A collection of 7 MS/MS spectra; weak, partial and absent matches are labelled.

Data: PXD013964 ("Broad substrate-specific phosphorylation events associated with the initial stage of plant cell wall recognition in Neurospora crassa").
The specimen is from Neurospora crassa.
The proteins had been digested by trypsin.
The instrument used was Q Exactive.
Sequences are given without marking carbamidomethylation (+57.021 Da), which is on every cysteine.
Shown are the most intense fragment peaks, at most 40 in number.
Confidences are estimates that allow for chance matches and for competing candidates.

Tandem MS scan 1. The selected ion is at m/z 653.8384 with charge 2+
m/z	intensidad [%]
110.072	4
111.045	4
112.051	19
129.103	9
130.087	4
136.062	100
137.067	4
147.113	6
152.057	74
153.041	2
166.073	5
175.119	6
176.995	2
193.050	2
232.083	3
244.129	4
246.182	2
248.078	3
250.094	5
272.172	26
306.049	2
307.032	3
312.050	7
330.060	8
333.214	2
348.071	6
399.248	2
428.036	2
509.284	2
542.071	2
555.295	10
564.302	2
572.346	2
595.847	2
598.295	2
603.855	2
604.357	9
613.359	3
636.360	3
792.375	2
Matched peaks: 129.103 = y1-H2O, 130.087 = y1-NH3, 147.113 = y1, 246.182 = y2, 333.214 = y3, 399.248 = b3, 572.346 = y6, 604.357 = parent-H3PO4^2, 636.360 = b6-H3PO4, 792.375 = y8-H2O
Rank 1: NKRPAS[+79.9663]PAASVK selected as M+1
Reliability: 0.85
Calculated monoisotopic mass: 1304.6602 Da
Share of listed intensity explained: 11%
Protein: non-specific serine/threonine protein kinase (stk-30, Q7RX41)

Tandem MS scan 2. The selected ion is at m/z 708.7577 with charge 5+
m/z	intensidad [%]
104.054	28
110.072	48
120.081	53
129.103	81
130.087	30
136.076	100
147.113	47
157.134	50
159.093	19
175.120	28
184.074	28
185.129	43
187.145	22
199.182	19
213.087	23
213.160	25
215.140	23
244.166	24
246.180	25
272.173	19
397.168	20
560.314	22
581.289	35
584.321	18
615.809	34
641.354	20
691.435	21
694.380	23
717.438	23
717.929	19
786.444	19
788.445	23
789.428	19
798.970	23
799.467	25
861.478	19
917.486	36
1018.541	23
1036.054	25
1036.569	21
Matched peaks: 104.054 = M immonium, 110.072 = H immonium, 129.103 = y1-H2O, 130.087 = y1-NH3, 136.076 = Y immonium, 147.113 = y1, 157.134 = a2, 185.129 = b2, 213.160 = internal IV, 246.180 = y2, 397.168 = internal VCH, 581.289 = b5, 694.380 = b6, 717.438 = y14^2, 798.970 = y15^2, 799.467 = y15^2 13C, 1036.054 = y19^2
Rank 1: LAVCHIPCGSGNAMSCNLYGTHRPSLAALAIVK selected as M+1
Reliability: 0.80
Alternative assignments: LAVCHIPCGSGN[+0.9840]AMSCNLYGTHRPSLAALAIVK, probability 0.05
Protein: Sphingoid long chain base kinase 4 (NCU07937, V5ILX8)

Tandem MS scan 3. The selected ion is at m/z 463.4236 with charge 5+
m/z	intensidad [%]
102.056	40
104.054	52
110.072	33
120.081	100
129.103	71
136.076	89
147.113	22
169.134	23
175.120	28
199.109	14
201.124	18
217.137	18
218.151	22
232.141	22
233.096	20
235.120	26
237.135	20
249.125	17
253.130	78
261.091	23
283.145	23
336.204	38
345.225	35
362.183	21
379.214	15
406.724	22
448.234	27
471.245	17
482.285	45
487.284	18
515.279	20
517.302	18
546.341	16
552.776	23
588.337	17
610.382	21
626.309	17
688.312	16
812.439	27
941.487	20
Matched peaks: 102.056 = E immonium, 104.054 = M immonium, 110.072 = H immonium, 120.081 = F immonium, 136.076 = Y immonium, 175.120 = y1, 232.141 = y2, 233.096 = internal ME-CO, 261.091 = internal ME, 345.225 = y3, 406.724 = y7^2, 471.245 = y8^2, 482.285 = y4, 552.776 = y9^2, 610.382 = y5, 626.309 = y10^2, 688.312 = b6, 812.439 = y7, 941.487 = y8
Rank 1: KMNGQELMEFYESDKHLGR selected as M+1
Reliability: 0.98
Calculated monoisotopic mass: 2311.0725 Da
Share of listed intensity explained: 55%
Protein: phenylalanine--tRNA ligase (NCU08888, Q1K6A2)

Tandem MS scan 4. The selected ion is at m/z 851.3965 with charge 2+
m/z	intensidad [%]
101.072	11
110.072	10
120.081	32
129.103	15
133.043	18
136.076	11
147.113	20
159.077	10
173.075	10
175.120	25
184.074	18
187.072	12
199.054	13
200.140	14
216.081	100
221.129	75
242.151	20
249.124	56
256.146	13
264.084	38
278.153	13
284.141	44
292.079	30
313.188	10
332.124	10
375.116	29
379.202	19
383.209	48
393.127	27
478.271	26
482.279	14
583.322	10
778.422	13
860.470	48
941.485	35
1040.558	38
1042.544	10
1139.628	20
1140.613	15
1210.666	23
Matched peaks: 120.081 = F immonium, 129.103 = y1-H2O, 133.043 = a1, 147.113 = y1, 264.084 = a2, 278.153 = y2, 292.079 = b2, 375.116 = b3-H2O, 379.202 = y3, 383.209 = internal VPW, 393.127 = b3, 478.271 = y4, 482.279 = internal VPWV, 583.322 = internal PWVVT, 860.470 = y7
Rank 1: CMTFDSVPWVVTMK selected as M+1
Reliability: 0.99
Calculated monoisotopic mass: 1699.7772 Da
Share of listed intensity explained: 39%
Protein: Pro-apoptotic serine protease nma111 (nma111, Q7S9D2)

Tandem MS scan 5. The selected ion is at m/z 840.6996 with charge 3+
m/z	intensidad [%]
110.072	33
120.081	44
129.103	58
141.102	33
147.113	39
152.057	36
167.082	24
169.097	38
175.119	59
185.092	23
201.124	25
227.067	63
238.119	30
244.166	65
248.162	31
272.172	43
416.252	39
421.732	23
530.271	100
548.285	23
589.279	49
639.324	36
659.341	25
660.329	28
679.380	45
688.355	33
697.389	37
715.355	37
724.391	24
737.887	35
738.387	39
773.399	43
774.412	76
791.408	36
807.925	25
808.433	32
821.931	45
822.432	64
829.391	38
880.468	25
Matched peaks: 175.119 = y1, 530.271 = y5, 548.285 = b4, 715.355 = y7, 773.399 = b7-H2O, 791.408 = b7
Rank 1: RLYDGVSPS[+79.9663]TSMDSIN[+0.9840]GQPSGNR selected as M+1
Reliability: 0.15
Alternative assignments: RLYDGVSPSTSMDS[+79.9663]INGQPSGNR selected as M+2, probability 0.15; RLYDGVSPSTS[+79.9663]MDSINGQPSGNR selected as M+2, probability 0.10; RLYDGVSPS[+79.9663]TSMDSINGQPSGNR selected as M+2, probability 0.10

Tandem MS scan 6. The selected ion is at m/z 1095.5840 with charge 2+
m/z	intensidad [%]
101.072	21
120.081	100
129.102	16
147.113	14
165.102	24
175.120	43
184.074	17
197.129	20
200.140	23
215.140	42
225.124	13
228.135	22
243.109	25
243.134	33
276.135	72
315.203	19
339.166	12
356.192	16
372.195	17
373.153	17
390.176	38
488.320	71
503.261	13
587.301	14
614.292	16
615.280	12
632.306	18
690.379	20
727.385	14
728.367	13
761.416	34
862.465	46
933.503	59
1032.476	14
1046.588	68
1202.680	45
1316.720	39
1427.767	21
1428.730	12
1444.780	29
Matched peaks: 101.072 = Q immonium, 120.081 = F immonium, 175.120 = y1, 200.140 = internal NI-CO, 215.140 = a2, 225.124 = b2-H2O, 228.135 = internal NI, 243.109 = internal QN, 243.134 = b2, 276.135 = internal FQ, 356.192 = internal QNI, 372.195 = b3-H2O, 390.176 = internal FQN, 488.320 = y4, 503.261 = internal IFQN, 614.292 = b5-H2O, 615.280 = b5-NH3, 632.306 = b5, 690.379 = y6, 727.385 = b6-H2O, 728.367 = b6-NH3, 761.416 = y7, 862.465 = y8, 933.503 = y9, 1046.588 = y10, 1202.680 = y12, 1316.720 = y13, 1444.780 = y14
Rank 1: EIFQNIQNGVLATASDSLIR selected as M+1
Reliability: 0.99
Calculated monoisotopic mass: 2188.1488 Da
Share of listed intensity explained: 83%
Protein: Uncharacterized protein (NCU03830, Q7S7R3)

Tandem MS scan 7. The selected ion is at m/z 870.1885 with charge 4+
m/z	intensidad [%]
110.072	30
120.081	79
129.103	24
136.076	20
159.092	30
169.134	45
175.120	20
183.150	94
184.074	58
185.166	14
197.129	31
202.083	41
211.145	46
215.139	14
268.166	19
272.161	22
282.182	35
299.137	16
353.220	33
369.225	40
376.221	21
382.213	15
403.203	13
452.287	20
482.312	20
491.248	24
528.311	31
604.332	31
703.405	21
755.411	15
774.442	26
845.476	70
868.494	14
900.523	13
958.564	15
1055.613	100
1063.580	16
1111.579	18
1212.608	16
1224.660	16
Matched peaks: 110.072 = H immonium, 120.081 = F immonium, 129.103 = y1-H2O, 136.076 = Y immonium, 159.092 = W immonium, 169.134 = internal PV-CO, 183.150 = internal IP-CO, 184.074 = b2-H2O, 197.129 = internal PV, 202.083 = b2, 211.145 = internal IP, 268.166 = internal PVA, 282.182 = internal PIA, 299.137 = b3, 353.220 = internal PIAA, 376.221 = y3, 382.213 = internal NPVA, 452.287 = internal PIAAV, 491.248 = y4, 528.311 = y10^2, 604.332 = y5, 703.405 = y6, 774.442 = y7, 845.476 = y8, 958.564 = y9, 1055.613 = y10
Rank 1: SNPVANYLCSTHFWGPASNFGIPIAAVLDTQK selected as M+2
Reliability: 0.80
Alternative assignments: SNPVANYLCSTHFWGPASN[+0.9840]FGIPIAAVLDTQK selected as M+1, probability 0.05; SNPVAN[+0.9840]YLCSTHFWGPASNFGIPIAAVLDTQK selected as M+1, probability 0.05
Protein: Mitochondrial pyruvate carrier (NCU08794, Q7RWX0)